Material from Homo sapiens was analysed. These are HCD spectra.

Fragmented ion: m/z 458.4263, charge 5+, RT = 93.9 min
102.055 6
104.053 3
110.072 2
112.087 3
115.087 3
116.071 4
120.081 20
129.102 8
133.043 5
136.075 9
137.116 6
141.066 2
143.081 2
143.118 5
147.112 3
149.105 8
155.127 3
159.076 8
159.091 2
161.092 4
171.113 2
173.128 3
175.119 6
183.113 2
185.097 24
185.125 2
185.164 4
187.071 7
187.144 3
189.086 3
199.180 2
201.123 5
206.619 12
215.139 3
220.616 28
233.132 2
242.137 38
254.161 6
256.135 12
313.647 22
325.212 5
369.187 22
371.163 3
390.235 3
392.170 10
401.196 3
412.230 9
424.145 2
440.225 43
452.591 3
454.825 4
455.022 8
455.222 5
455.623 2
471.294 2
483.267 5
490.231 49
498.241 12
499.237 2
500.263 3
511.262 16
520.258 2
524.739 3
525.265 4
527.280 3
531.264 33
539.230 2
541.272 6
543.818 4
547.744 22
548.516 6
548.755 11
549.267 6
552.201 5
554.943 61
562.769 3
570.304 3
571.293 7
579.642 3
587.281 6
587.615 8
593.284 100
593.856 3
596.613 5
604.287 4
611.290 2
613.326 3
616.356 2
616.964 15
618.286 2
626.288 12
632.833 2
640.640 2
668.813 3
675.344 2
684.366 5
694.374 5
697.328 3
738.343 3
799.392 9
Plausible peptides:
1. PRDAADAVRELDGRTLC[+57.0215]GC[+57.0215]R (0.99)
Error: +1.8 ppm
Intensity explained: 68%
Backbone bonds with an ion: 14 of 19
Source protein: Serine/arginine-rich splicing factor 3 (SRSF3, P84103)
Protein positions: 56-75
Order not fixed by the main ion series: P1-R2, G13-L16, G18-C19
Matched peaks:
immonium E 102.055
immonium R-NH3 112.087
int AA-CO 115.087
immonium C(cam) 133.043
int AA 143.081
int AV-CO 143.118
int DA-CO 159.076
int AV 171.113
y1 175.119
b3++ 185.097
int DA 187.071
int TL-CO 187.144
int TL 215.139
b4++ 220.616
b2 254.161
b5++ 256.135
b6++ 313.647
b3 369.187
y3 392.170
a4 412.230
b4 440.225
parent-H2O^5 454.825
parent-NH3^5 455.022
parent-NH3^5 isotope 455.222
a5 483.267
y8++ 490.231
y12+++ 498.241
b5 511.262
y13+++ 531.264
y9-NH3++ 539.230
b10++ 541.272
y9++ 547.744
y4 552.201
y14+++ 554.943
b16+++ 579.642
y15+++ 593.284
y10++ 604.287
y16+++ 616.964
b6 626.288
y17+++ 640.640
y11++ 668.813
b7 697.328
y12-NH3++ 738.343